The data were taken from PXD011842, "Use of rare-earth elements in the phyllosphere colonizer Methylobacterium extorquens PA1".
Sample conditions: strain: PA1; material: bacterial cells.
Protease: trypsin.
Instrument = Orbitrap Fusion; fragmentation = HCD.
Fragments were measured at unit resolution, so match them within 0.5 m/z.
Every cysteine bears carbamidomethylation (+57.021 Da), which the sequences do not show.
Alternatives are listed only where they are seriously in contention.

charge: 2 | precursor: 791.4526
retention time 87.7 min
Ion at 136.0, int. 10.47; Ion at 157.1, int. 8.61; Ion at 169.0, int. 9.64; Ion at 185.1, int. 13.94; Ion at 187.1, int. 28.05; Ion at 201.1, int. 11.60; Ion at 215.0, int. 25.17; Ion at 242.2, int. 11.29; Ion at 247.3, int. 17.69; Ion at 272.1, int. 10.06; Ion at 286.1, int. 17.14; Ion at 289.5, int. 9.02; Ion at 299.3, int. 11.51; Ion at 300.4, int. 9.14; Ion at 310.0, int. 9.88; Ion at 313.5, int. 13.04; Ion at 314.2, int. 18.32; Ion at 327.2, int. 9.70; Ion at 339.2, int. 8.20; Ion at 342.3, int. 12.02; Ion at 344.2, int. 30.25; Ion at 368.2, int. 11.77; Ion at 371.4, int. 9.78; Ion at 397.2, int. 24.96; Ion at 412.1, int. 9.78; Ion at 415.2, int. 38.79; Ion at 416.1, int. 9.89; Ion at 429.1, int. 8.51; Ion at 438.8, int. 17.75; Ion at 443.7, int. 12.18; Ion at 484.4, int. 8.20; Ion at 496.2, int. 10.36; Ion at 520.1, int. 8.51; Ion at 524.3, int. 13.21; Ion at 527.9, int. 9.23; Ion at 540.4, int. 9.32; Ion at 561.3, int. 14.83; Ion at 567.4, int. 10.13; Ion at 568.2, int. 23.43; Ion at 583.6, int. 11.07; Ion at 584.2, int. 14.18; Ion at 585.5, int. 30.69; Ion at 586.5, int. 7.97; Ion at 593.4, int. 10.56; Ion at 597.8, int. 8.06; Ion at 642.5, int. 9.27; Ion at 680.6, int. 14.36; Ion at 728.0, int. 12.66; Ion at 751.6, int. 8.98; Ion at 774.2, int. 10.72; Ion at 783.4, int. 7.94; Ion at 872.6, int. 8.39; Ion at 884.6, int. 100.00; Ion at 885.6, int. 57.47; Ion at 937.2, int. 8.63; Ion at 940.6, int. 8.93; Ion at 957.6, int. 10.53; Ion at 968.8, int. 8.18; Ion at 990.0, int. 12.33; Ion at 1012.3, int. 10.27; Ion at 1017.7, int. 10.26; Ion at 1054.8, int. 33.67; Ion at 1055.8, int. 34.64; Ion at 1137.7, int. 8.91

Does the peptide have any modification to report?
No reportable modification.

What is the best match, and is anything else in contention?
TLEALGLPAAVLGSGGR
Conf.: 0.99
Next best: none close

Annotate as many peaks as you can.
  157.1 y1-H2O
  187.1 a2
  215.0 b2 or y2-NH3
  272.1 y3-NH3
  344.2 b3
  397.2 b4-H2O
  415.2 b4
  416.1 b4 isotope
  527.9 y12^2+
  567.4 b6-H2O
  585.5 b6
  586.5 b6 isotope
  783.4 parent-NH3^2+
  884.6 y10
  885.6 y10 isotope
  1054.8 y12

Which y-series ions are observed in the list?
y10 and y12.

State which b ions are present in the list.
b3, b4 and b6.

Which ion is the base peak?
The signal at m/z 884.6 is annotated y10: the last 10 residues (PAAVLGSGGR), charge 1+.